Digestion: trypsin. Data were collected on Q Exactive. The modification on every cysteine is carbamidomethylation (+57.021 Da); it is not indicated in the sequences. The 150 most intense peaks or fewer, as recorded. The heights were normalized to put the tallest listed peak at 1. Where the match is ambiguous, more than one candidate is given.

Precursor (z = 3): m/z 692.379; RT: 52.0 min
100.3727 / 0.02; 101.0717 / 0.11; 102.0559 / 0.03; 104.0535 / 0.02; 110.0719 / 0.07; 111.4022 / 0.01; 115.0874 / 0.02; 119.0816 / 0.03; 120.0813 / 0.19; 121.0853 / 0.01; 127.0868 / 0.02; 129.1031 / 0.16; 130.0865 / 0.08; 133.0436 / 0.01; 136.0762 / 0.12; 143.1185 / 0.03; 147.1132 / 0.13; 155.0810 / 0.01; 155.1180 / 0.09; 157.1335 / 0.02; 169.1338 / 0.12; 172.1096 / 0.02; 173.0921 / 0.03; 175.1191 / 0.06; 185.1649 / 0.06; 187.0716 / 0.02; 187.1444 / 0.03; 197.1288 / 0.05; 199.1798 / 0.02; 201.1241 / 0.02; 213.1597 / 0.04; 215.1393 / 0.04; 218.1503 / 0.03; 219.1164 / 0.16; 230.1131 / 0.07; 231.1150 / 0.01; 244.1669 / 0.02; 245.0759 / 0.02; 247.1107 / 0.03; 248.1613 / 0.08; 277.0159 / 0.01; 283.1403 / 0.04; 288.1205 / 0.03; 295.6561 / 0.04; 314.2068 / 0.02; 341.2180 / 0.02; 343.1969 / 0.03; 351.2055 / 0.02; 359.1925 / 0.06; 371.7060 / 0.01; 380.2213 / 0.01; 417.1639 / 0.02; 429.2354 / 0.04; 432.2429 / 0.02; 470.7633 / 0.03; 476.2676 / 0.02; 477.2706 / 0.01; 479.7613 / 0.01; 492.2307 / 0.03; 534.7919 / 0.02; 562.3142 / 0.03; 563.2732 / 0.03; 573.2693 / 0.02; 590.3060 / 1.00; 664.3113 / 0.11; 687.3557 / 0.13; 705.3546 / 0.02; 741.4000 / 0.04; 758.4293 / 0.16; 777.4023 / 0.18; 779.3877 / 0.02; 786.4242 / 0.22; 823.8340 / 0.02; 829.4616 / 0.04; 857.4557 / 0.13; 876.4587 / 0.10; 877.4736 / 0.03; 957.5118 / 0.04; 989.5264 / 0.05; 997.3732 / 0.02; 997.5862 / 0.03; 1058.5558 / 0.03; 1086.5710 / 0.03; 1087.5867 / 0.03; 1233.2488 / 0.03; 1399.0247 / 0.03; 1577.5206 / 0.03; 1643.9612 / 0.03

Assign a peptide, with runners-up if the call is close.
#1 RFTANPVATQLVLTADETK (near certain)

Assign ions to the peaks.
  147.1132 y(1)
  248.1613 y(2)
  492.2307 y(4)
  563.2732 y(5)
  664.3113 y(6)
  777.4023 y(7)
  876.4587 y(8)
  476.2676 b(4)
  590.3060 b(5)
  295.6561 b(5)++
  687.3557 b(6)
  786.4242 b(7)
  857.4557 b(8)
  429.2354 b(8)++
  479.7613 b(9)++
  1086.5710 b(10)
  129.1031 y(1)-H2O
  130.0865 y(1)-NH3
  359.1925 y(3)-H2O
  877.4736 y(17)-H2O++
  573.2693 b(5)-NH3
  470.7633 b(9)-H2O++
  534.7919 b(10)-H2O++
  562.3142 a(5)
  758.4293 a(7)
  155.0810 int. TA-H2O
  169.1338 int. PV-CO
  173.0921 int. TA
  185.1649 int. LV-CO
  187.0716 int. AD
  187.1444 int. LT-CO
  197.1288 int. PV
  213.1597 int. LV
  215.1393 int. LT
  230.1131 int. TQ
  245.0759 int. DE
  283.1403 int. ANP
  288.1205 int. TAD
  314.2068 int. VLT
  341.2180 int. QLV
  343.1969 int. TQL
  417.1639 int. TADE
  101.0717 imm. Q
  102.0559 imm. E
  120.0813 imm. F
  121.0853 imm. F M+1
  231.1150 int. TQ M+1